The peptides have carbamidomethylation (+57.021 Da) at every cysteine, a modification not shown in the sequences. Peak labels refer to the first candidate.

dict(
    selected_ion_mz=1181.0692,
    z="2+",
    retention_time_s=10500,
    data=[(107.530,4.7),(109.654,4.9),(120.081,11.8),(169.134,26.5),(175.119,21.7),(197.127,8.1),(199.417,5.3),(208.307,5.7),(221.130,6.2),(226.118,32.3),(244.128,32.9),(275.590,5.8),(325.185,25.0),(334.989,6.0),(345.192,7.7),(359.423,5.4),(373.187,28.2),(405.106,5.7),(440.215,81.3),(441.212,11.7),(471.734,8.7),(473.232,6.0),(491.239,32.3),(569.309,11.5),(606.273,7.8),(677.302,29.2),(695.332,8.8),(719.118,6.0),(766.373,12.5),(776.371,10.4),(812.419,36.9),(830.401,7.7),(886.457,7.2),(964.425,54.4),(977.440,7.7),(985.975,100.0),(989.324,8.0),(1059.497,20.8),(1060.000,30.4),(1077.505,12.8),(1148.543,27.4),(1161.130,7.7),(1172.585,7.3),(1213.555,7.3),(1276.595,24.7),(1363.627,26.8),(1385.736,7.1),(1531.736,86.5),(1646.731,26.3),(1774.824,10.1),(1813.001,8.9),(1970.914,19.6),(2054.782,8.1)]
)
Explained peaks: 175.119 = y1+, 491.239 = y4+, 606.273 = y5+, 677.302 = y6+, 776.371 = y7+, 964.425 = y9+, 1077.505 = y10+, 1148.543 = y11+, 1276.595 = y13+, 1363.627 = y14+, 1531.736 = y16+, 766.373 = y16++, 1646.731 = y17+, 1774.824 = y18+, 1970.914 = y20+, 985.975 = y20++, 1059.497 = y21++, 244.128 = b3+, 830.401 = b8+, 226.118 = b3-H2O+, 373.187 = b4-H2O+, 569.309 = b6-H2O+, 169.134 = PV-CO internal, 197.127 = PV internal, 325.185 = PVQ internal, 440.215 = PVQD internal, 120.081 = imm F, 1060.000 = y21++ isotope
Assignment: AATFPVQDPASGAALGMVADCGVR 99%
PTMs: only the fixed ones
Chemical formula: C100H161N29O33S2
Source protein: Succinate-semialdehyde dehydrogenase, mitochondrial (ALDH5A1, P51649)
Measured neutral mass: 2360.124 Da

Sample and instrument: Species: Homo sapiens. The sample: material: colorectal tissue, microdissected cells (FFPE); clinical group: cancer. The peptide ions were fragmented by HCD.